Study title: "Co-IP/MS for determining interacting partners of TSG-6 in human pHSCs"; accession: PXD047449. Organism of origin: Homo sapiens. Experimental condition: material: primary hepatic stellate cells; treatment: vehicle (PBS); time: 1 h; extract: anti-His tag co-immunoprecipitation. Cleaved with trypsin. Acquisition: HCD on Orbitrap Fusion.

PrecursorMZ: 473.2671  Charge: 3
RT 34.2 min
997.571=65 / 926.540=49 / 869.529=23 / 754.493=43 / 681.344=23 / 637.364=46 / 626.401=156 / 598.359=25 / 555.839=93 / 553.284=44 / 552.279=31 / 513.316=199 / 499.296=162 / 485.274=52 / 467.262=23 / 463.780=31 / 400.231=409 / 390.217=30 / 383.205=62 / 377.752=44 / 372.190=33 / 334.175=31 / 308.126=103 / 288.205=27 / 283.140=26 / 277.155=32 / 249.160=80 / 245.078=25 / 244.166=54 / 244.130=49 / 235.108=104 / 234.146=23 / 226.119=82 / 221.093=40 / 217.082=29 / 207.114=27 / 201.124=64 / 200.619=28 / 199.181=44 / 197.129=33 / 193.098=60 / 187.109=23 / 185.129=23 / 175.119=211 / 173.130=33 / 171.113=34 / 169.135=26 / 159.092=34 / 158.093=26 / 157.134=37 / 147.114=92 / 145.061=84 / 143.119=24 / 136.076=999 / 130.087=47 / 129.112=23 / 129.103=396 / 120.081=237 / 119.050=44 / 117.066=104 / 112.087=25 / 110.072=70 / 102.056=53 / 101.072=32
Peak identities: immonium Y (136.076) | y3 (400.231) | y1 (175.119) | y4 (513.316) | y9(2+) (499.296) | y5 (626.401) | a2 (117.066) | b3 (308.126) | y10(2+) (555.839) | b2 (145.061) | internal-PQ (226.119) | internal-YL-CO (249.160) | y9 (997.571) | y3-NH3 (383.205) | internal-GY-CO (193.098) | internal-DK (244.130) | y8 (926.540) | y11(2+) (637.364) | y6(2+) (377.752) | y6 (754.493) | internal-GY (221.093) | internal-LA-CO (157.134) | internal-AGDK (372.190) | immonium Q (101.072) | internal-YL (277.155) | internal-GYL (334.175) | y8(2+) (463.780) | y3(2+) (200.619) | y1-NH3 (158.093) | immonium R-NH3 (112.087) | internal-LA (185.129) | immonium R (129.112) | parent-H2O(3+) (467.262) | y7 (869.529)
Assignment: SGYLAGDKLLPQR
How sure: very strong
Chemical formula: C63H104N18O19
Precursor error: +4.9 ppm
Explained intensity: 66%
Backbone bonds with an ion: 10 of 12
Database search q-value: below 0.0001
Species: Homo sapiens
Neutral mass: 1416.779 Da
Order not fixed by the main ion series: S1-G2, P11-Q12